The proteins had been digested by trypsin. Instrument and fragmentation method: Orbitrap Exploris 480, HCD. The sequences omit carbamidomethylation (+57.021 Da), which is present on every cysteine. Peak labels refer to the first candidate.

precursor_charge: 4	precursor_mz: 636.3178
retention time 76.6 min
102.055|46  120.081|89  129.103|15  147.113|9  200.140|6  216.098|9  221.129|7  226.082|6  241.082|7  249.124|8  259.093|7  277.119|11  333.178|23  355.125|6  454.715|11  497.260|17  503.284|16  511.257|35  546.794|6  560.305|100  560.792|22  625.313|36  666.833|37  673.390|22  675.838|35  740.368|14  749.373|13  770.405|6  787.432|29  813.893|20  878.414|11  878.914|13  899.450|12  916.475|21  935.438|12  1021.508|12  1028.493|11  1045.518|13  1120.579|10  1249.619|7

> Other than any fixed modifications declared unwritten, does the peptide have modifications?
Nope.

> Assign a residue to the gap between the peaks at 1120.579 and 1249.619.
Difference 129.040, in line with glutamate (E) (residue mass 129.043).

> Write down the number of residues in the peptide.
Its length is 23 residues.

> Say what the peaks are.
y1 +K (147.11), y3 +GE (333.18), y5 +GI (503.28), y6 +G (560.31), y7 +L (673.39), y8 +N (787.43), y9 +E (916.48), y10 +E (1045.52), b2 +TN (216.10), b4++ +KP (221.13), b8++ (454.72), b9 +I (1021.51), b9++ (511.26), b10 +V (1120.58), b10++ (560.79), b11 +E (1249.62), b11++ (625.31), b12++ +T (675.84), b13++ +F (749.37), b14++ +E (813.89), b15++ +E (878.41), b16++ +N (935.44), y1-H2O (129.10), y8-NH3 (770.41), y9-NH3 (899.45), y10-NH3 (1028.49), b12-H2O++ (666.83), b13-H2O++ (740.37), int EE-H2O (241.08), int TF (249.12), int EE (259.09), int FE (277.12), imm(E) (102.06), imm(F) (120.08), b15++ iso1 (878.91)

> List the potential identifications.
TNKPHESNIVETFEENLGGIGEK
P(correct): 0.99

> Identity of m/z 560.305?
Ion y6 is the peak at m/z 560.305: the last 6 residues (GGIGEK), charge 1+.

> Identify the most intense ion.
The peak at m/z 560.305 is assigned to y6, which represents the last 6 residues (GGIGEK), charge 1+.

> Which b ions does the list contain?
b2, b4, b8, b9, b10, b11, b12, b13, b14, b15 and b16.

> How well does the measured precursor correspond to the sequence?
We calculate m/z 636.3160, so the error is +2.9 ppm.